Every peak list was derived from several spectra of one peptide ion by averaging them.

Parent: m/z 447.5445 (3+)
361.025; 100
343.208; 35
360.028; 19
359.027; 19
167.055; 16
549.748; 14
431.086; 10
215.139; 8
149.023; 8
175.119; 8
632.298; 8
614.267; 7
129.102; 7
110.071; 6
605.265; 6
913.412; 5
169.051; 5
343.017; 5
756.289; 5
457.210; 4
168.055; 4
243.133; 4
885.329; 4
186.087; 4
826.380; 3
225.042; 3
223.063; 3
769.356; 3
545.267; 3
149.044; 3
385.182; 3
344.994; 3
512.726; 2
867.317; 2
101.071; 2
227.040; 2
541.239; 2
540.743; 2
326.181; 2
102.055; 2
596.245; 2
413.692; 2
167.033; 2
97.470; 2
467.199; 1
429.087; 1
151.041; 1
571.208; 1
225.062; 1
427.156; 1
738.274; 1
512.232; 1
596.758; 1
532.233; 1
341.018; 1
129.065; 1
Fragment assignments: y1 +R 175.119, y3 +PA 343.208, y5 +SD 545.267, y6 +S 632.298, y7 +H 769.356, y7++ 385.182, y8 +G 826.380, y8++ 413.692, y9 +S 913.412, y9++ 457.210, y11++ +GQ 549.748, y12++ +Q(+0.98) 614.267, b2 +IQ(+0.98) 243.133, y3-NH3 326.181, y10-H2O++ 512.232, y10-NH3++ 512.726, y11-H2O++ 540.743, y11-NH3++ 541.239, y12-H2O++ 605.265, a2 215.139, int(HSSD) 427.156, Imm-Q 101.071, Imm-H 110.071
Suggested sequence: IQ(+0.98)GQSGHSSDPAR (very high, 99%)
Mods: deamidation on Q2 | Formula: C53H85N19O22 | Theoretical neutral mass: 1339.6117 Da | From protein: Acetylornithine deacetylase (argE, P23908) | Organism: Escherichia coli | Residues whose order the peaks leave open: G3-Q4, S9-D10, P11-A12

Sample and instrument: Source organism: Escherichia coli. Fragmentation by HCD.